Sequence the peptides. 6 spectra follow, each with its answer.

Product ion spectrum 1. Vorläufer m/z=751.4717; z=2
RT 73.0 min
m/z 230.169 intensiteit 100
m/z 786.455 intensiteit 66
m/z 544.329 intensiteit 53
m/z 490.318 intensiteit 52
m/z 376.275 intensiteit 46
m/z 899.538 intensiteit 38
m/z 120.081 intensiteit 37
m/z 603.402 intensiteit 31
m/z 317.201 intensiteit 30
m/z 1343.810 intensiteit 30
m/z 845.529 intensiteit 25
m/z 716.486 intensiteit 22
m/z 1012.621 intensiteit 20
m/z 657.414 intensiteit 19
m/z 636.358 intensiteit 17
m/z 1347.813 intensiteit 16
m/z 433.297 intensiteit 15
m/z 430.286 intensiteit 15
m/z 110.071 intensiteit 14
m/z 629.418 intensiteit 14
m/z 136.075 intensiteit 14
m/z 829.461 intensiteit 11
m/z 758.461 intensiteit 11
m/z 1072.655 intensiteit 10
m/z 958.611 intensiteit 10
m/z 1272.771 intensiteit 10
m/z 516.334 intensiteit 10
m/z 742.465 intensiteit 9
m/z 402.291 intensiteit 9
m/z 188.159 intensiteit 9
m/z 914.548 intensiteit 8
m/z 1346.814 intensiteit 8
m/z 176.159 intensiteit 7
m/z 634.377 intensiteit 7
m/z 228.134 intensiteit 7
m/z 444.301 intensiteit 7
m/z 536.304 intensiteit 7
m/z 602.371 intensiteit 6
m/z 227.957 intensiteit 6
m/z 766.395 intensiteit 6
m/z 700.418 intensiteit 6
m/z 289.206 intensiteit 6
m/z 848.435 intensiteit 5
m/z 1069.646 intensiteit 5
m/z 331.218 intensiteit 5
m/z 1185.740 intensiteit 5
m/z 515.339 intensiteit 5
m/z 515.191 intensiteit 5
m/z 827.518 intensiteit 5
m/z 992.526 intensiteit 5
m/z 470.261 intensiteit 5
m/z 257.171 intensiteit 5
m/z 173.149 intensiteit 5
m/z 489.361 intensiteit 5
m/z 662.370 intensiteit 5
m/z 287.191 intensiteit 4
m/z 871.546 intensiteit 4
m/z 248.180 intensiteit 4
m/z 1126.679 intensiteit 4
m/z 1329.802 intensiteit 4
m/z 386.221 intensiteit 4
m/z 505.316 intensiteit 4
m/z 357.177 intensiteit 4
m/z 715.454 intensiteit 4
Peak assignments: [(376.275, "y1 +K[TMT6plex]"), (433.297, "y2 +G"), (490.318, "y3 +G"), (603.402, "y4 +I"), (716.486, "y5 +L"), (845.529, "y6 +E"), (958.611, "y7 +I"), (1072.655, "y8 +N"), (1185.740, "y9 +L"), (317.201, "b1 +[TMT6plex]-S"), (430.286, "b2 +L"), (544.329, "b3 +N"), (657.414, "b4 +I"), (786.455, "b5 +E"), (899.538, "b6 +L"), (1012.621, "b7 +I"), (1069.646, "b8 +G"), (827.518, "y6-H2O"), (289.206, "a1"), (402.291, "a2"), (516.334, "a3"), (629.418, "a4"), (758.461, "a5"), (871.546, "a6"), (742.465, "prec-H2O++"), (228.134, "internal-LN"), (357.177, "internal-NIE"), (470.261, "internal-LNIE"), (230.169, "tag ion")]
Best hit: [TMT6plex]-SLNIELIGGK[TMT6plex]
Assignment confidence: 99%
Bonds covered: 9 of 9; Protein: GH20802p (Dmel\CG2233, Q9W3L4)

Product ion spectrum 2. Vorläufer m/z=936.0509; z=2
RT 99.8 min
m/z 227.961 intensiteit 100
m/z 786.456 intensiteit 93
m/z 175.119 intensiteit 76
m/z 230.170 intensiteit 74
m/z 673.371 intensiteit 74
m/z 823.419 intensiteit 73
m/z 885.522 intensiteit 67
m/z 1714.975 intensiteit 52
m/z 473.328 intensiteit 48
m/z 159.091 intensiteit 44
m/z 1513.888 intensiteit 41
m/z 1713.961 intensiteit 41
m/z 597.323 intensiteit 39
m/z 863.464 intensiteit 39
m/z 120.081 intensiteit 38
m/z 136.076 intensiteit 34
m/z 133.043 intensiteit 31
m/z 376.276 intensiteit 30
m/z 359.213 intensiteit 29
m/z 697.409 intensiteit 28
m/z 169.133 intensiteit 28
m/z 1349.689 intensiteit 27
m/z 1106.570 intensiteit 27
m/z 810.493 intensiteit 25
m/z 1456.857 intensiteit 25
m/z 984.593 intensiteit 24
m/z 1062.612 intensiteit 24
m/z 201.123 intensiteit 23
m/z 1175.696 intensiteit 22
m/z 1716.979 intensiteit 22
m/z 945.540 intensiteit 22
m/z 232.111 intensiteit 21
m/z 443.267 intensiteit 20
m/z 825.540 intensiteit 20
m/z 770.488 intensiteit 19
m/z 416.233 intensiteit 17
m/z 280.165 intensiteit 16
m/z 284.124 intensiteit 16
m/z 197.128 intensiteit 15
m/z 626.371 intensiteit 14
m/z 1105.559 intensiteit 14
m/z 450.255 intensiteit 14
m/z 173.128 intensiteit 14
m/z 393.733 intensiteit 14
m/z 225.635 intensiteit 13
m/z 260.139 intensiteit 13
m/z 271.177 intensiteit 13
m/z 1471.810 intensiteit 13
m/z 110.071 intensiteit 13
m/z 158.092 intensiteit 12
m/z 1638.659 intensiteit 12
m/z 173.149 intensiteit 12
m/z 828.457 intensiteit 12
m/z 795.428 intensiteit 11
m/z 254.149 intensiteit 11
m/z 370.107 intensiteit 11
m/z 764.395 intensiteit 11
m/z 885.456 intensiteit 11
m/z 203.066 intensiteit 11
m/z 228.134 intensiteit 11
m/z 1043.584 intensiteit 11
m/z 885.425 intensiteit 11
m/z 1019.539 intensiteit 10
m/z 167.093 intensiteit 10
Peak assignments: [(175.119, "y1 +R"), (770.488, "y8"), (359.213, "b1 +[TMT6plex]-E"), (416.233, "b2 +G"), (626.371, "b4 +PL"), (697.409, "b5 +A"), (810.493, "b6 +L"), (158.092, "y1-NH3"), (271.177, "y2-NH3"), (136.076, "immonium Y"), (230.170, "tag ion")]
Best hit: [TMT6plex]-EGPLALYQGIGAALLR
Assignment confidence: 90%
Bonds covered: 7 of 15; Protein: Mitochondrial 2-oxoglutarate/malate carrier protein (Dmel\CG1907, Q9VAJ9)

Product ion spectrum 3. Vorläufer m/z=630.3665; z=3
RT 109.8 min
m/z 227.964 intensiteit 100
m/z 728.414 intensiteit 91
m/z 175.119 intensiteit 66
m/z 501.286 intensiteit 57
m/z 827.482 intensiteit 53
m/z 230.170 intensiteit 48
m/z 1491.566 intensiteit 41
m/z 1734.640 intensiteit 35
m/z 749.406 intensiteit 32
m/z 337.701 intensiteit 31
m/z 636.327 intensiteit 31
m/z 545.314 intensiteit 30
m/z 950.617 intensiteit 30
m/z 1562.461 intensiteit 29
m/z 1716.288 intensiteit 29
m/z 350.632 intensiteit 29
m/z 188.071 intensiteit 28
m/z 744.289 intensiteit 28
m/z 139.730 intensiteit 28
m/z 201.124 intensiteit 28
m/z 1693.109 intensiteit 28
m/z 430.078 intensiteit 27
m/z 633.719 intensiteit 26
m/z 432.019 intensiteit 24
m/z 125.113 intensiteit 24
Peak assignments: [(175.119, "y1 +R"), (636.327, "y4 +WFQ"), (749.406, "y5 +L"), (501.286, "b3 +[TMT6plex]-DVG"), (728.414, "b6 +IGG"), (827.482, "b7 +V"), (230.170, "tag ion")]
Best hit: [TMT6plex]-DVGIGGVISLLWFQR
Assignment confidence: 90%
Bonds covered: 6 of 14

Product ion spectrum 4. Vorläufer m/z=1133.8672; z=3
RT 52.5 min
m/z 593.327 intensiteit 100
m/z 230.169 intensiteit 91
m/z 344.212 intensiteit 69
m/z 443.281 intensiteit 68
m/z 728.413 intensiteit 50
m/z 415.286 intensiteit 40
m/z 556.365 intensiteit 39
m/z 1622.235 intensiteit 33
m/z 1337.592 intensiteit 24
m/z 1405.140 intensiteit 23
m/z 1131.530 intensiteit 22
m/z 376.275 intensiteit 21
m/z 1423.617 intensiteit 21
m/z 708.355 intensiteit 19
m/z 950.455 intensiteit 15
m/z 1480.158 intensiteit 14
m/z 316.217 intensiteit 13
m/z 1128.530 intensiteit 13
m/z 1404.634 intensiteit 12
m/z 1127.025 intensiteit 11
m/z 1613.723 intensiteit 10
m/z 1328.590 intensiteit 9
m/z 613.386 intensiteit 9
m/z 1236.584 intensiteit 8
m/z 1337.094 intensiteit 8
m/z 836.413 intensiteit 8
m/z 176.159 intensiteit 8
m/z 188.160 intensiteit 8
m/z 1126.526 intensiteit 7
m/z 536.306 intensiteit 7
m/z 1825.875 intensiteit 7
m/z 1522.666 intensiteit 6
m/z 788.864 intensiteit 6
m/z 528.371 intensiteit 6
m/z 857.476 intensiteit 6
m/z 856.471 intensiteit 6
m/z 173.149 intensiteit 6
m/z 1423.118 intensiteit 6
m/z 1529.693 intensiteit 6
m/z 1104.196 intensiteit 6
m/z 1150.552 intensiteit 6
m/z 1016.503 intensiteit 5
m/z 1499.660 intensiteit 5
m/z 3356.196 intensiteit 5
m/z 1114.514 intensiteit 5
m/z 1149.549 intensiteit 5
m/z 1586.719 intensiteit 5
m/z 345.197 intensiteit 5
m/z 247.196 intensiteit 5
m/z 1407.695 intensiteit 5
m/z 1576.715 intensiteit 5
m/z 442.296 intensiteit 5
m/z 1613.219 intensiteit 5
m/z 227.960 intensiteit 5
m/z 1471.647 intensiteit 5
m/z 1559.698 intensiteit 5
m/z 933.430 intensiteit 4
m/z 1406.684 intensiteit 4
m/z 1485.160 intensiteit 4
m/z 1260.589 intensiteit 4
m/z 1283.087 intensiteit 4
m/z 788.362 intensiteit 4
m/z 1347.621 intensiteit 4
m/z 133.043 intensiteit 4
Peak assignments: [(376.275, "y1 +K[TMT6plex]"), (536.306, "y2 +C[Carbamidomethyl]"), (593.327, "y3 +G"), (708.355, "y4 +D"), (836.413, "y5 +Q"), (950.455, "y6 +N"), (1149.549, "y8 +AQ"), (1236.584, "y9 +S"), (1406.684, "y11 +GL"), (344.212, "b1 +[TMT6plex]-N"), (443.281, "b2 +V"), (556.365, "b3 +I"), (613.386, "b4 +G"), (728.413, "b5 +D"), (856.471, "b6 +Q"), (1016.503, "b7 +C[Carbamidomethyl]"), (1131.530, "b8 +D"), (788.362, "b11++ +QC[Carbamidomethyl]R"), (933.430, "y6-NH3"), (1126.526, "y18-NH3++"), (316.217, "a1"), (415.286, "a2"), (528.371, "a3"), (133.043, "immonium C(cam)"), (230.169, "tag ion"), (788.864, "b11++ iso1"), (857.476, "b6 iso1"), (1127.025, "y18-NH3++ iso1"), (1150.552, "y8 iso1"), (1407.695, "y11 iso1")]
Best hit: [TMT6plex]-NVIGDQC[Carbamidomethyl]DQC[Carbamidomethyl]RPGTYGLSAQNQDGC[Carbamidomethyl]K[TMT6plex]
Assignment confidence: 99%
Bonds covered: 18 of 25; Protein: Terribly reduced optic lobes, isoform BD (trol, A0ACD4DAU3)

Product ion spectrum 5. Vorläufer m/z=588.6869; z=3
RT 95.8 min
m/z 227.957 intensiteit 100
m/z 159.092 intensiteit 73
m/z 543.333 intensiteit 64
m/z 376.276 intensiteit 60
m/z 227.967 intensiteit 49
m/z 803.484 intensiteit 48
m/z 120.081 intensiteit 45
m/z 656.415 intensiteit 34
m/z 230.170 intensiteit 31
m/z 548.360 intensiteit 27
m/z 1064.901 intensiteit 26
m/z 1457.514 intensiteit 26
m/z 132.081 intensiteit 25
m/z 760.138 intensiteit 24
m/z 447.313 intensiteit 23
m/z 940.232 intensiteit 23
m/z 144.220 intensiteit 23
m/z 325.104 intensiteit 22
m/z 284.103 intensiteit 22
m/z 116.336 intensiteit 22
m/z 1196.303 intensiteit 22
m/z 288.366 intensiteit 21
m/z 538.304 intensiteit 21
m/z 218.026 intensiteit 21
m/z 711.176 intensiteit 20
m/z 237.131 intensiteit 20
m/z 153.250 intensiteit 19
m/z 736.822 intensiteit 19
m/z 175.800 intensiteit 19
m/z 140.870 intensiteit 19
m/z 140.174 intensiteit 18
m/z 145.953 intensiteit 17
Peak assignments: [(376.276, "y1 +K[TMT6plex]"), (447.313, "y2 +A"), (548.360, "y3 +T"), (543.333, "b3 +[TMT6plex]-ELA"), (656.415, "b4 +L"), (803.484, "b5 +F"), (120.081, "immonium F"), (159.092, "immonium W"), (230.170, "tag ion")]
Best hit: [TMT6plex]-ELALFLWNTAK[TMT6plex]
Assignment confidence: 99%
Bonds covered: 6 of 10; Protein: Lethal (3) 80Fj, isoform A (l(3)80Fj, Q7PLL6)

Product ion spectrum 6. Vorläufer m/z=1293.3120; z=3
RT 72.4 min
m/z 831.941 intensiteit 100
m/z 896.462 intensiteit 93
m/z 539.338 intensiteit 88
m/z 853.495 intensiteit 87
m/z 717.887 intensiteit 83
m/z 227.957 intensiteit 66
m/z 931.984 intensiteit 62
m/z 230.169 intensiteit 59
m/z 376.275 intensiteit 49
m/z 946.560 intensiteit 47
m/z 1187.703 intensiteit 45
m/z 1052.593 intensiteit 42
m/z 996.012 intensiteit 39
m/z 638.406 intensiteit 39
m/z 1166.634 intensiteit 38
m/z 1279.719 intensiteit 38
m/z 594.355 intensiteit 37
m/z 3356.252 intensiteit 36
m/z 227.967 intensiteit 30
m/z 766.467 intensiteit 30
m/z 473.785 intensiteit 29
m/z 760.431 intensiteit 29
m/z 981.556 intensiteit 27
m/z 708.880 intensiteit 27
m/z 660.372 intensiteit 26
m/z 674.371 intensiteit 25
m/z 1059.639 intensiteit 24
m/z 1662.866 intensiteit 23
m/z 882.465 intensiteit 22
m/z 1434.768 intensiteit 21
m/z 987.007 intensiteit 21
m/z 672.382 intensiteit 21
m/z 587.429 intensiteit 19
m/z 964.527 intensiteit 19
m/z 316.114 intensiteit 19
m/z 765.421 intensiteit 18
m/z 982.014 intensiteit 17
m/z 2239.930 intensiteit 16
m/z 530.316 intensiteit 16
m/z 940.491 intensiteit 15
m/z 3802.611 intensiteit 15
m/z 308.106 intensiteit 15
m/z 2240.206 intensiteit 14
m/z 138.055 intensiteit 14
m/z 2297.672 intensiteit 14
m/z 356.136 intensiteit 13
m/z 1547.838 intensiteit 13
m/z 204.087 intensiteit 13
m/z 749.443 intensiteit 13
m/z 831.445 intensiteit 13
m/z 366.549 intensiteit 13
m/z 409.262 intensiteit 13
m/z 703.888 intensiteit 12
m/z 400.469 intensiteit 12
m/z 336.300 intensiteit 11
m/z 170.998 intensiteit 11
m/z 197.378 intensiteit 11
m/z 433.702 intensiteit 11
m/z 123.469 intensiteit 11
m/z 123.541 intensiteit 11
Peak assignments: [(376.275, "y1 +K[TMT6plex]"), (539.338, "y2 +Y"), (638.406, "y3 +V"), (766.467, "y4 +Q"), (853.495, "y5 +S"), (981.556, "y6 +Q"), (1052.593, "y7 +A"), (1166.634, "y8 +N"), (1279.719, "y9 +L"), (587.429, "b1 +[TMT6plex]-K[TMT6plex]"), (409.262, "b3++ +TE"), (946.560, "b4 +E"), (473.785, "b4++"), (1059.639, "b5 +L"), (1187.703, "b6 +Q"), (594.355, "b6++"), (674.371, "b7++ +C[Carbamidomethyl]"), (1434.768, "b8 +S"), (717.887, "b8++"), (1547.838, "b9 +I"), (1662.866, "b10 +D"), (831.941, "b10++"), (896.462, "b11++ +E"), (931.984, "b12++ +A"), (996.012, "b13++ +Q"), (749.443, "y4-NH3"), (964.527, "y6-NH3"), (708.880, "b8-H2O++"), (765.421, "b9-H2O++"), (987.007, "b13-H2O++"), (308.106, "internal-FC[Carbamidomethyl]"), (316.114, "internal-DEA"), (230.169, "tag ion")]
Best hit: [TMT6plex]-K[TMT6plex]TEELQC[Carbamidomethyl]SIDEAQFC[Carbamidomethyl]GDELNAQSQVYK[TMT6plex]
Assignment confidence: 99%
Bonds covered: 21 of 26; Protein: Restin homolog (CLIP-190, Q9VJE5)

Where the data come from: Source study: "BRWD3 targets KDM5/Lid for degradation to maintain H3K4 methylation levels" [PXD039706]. Species sampled: Drosophila melanogaster. Conditions of this sample: material: embryos; time: 18-24 h after egg laying; extract: anti-HA immunoprecipitation; mixed conditions: BRWD3-HA IP and Oregon-R control IP, 3 replicates each. Proteins were digested with trypsin. Data were collected with HCD fragmentation on Orbitrap Fusion.